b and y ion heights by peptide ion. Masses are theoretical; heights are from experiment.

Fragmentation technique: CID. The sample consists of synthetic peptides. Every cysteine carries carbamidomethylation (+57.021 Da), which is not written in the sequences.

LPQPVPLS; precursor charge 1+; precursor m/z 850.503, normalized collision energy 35
316.187	38	y3
339.203	8	b3
415.255	2	y4
436.255	3	b4
512.308	40	y5
535.324	100	b5
632.377	4	b6
640.366	12	y6
737.419	11	y7
745.461	38	b7

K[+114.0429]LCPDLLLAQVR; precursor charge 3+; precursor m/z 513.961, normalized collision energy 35
175.119	5	y1
201.627	2	y3^2+
237.145	2	y4^2+
274.187	11	y2
293.687	22	y5^2+
350.229	10	y6^2+
356.229	9	b2
364.673	3	b5^2+
402.246	34	y3
406.771	7	y7^2+
421.215	27	b6^2+
464.285	16	y8^2+
473.283	100	y4
477.758	76	b7^2+
534.299	67	b8^2+
569.818	29	b9^2+
586.367	78	y5
592.826	3	y10^2+
613.313	3	b4
633.847	10	b10^2+
649.368	5	y11^2+
683.382	13	b11^2+
699.451	17	y6
728.340	5	b5
812.535	1	y7
841.424	18	b6
954.508	15	b7

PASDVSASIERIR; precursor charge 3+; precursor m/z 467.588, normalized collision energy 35
169.097	6	b2
175.119	1	y1
222.656	1	y3^2+
256.129	1	b3
288.203	1	y2
343.719	13	y5^2+
371.156	3	b4
387.235	1	y6^2+
422.754	2	y7^2+
444.304	2	y3
515.804	16	y9^2+
557.257	2	b6
573.347	4	y4
616.833	100	y11^2+
652.352	54	y12^2+
686.431	13	y5

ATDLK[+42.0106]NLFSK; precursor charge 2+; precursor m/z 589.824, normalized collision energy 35
173.092	4	b2
234.145	67	y2
286.158	3	b5^2+
288.119	27	b3
304.674	3	y5^2+
381.213	93	y3
389.727	4	y6^2+
399.721	7	b7^2+
401.203	22	b4
446.269	43	y7^2+
473.256	7	b8^2+
494.297	29	y4
503.782	100	y8^2+
516.772	5	b9^2+
554.306	35	y9^2+
571.309	71	b5
608.340	93	y5
685.352	12	b6
778.446	71	y6
798.436	49	b7
891.530	27	y7
945.504	79	b8
1006.557	61	y8
1032.536	25	b9

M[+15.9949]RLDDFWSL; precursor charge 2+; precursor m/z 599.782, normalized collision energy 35
219.134	18	y2
397.679	4	b6^2+
405.213	7	y3
490.718	16	b7^2+
532.255	4	b4
534.234	100	b8^2+
552.282	4	y4
647.282	4	b5
794.350	16	b6
980.429	44	b7
1067.462	4	b8

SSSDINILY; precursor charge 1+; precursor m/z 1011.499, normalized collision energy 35
377.130	2	b4
490.214	5	b5
522.292	4	y4
604.257	9	b6
635.376	2	y5
717.341	69	b7
750.403	3	y6
830.425	100	b8
837.435	1	y7

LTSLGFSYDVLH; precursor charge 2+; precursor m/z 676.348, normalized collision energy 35
215.139	6	b2
269.161	2	y2
302.171	4	b3
368.229	5	y3
415.255	7	b4
440.714	2	y7^2+
469.224	2	y8^2+
472.277	7	b5
483.256	12	y4
525.766	6	y9^2+
569.282	30	y10^2+
619.345	51	b6
646.320	23	y5
706.377	4	b7
733.352	53	y6
869.440	2	b8
880.420	45	y7
937.441	100	y8
984.467	6	b9
1050.526	12	y9
1083.536	2	b10
1137.557	34	y10
1196.620	3	b11
1238.605	2	y11